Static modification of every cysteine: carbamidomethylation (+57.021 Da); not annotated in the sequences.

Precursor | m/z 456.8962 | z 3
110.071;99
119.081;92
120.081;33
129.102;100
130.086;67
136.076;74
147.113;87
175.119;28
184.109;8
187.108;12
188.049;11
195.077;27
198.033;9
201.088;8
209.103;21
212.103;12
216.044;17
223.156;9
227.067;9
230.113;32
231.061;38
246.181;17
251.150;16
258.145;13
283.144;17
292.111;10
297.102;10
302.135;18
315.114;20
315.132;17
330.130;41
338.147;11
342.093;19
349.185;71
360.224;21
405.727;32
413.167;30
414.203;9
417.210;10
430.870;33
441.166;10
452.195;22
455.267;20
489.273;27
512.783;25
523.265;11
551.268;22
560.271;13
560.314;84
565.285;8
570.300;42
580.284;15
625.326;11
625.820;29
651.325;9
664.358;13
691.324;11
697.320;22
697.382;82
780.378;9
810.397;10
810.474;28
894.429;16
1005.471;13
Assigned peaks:
y1 147.113
y2 246.181
y3 360.224
y6++ 349.185
y7++ 405.727
b2 230.113
y1-H2O 129.102
y1-NH3 130.086
b2-H2O 212.103
AEN internal 315.132
N[Deamidated]DV internal 330.130
HAE internal 338.147
immonium H 110.071
Shortlist:
1. TQN[Deamidated]DVLHAENVK | 0.98
Mods: deamidation on N3
Elemental formula: C57H93N17O22
Bonds covered: 6 of 11
Species: Homo sapiens
Stretches of unproven order: T1-Q2, N3-V5, H7-E9

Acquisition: The sample under study is from Homo sapiens. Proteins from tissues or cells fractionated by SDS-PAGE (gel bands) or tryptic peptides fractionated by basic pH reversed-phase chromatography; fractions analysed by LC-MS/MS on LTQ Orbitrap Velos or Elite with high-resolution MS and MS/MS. Sample conditions: clinical group: histologically normal; time: adult; material: adrenal gland; extract: SDS-PAGE gel protein fractionation; method: gel fractionation, LTQ Orbitrap Elite; fraction: 10. Proteins were subjected to digestion with trypsin. Which fragmentation method? HCD.